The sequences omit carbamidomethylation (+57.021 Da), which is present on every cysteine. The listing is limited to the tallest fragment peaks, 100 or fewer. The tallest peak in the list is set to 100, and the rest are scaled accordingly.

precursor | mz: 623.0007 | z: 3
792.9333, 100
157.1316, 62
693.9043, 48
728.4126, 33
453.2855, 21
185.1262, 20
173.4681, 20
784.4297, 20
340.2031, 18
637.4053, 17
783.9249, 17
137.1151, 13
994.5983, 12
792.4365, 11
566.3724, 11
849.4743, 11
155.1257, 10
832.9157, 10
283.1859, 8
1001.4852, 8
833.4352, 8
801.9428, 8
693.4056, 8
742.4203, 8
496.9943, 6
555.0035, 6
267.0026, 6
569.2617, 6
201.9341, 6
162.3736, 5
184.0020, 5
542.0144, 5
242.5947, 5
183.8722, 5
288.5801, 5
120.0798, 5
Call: ALES(+79.97)PER(+10.01)PFLAILGGAK(+8.01)
Reliability: confident
Modified residues: phosphorylation on S4, a heavy SILAC label on R7 and a heavy SILAC label on K17
Chemical formula: C69[13C]12H134N15[15N]6O26P
Error: +1.7 ppm
Cleavages seen: 9 of 16
Neutral mass: 1865.980 Da
Peaks accounted for: y15-98^2+ 792.93 | a2 157.13 | y13^2+ 693.90 | y14-98^2+ 728.41 | y5 453.29 | b2 185.13 | y4 340.20 | y7 637.41 | y1-18 137.12 | y10 994.60 | y6 566.37 | y16-98^2+ 849.47 | y1 155.13 | y15-18^2+ 832.92 | y3 283.19 | immonium F 120.08

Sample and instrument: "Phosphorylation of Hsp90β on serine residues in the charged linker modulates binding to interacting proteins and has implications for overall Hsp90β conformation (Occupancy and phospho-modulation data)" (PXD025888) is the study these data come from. Sample source (organism): Homo sapiens. Acquisition instrument: Orbitrap Fusion.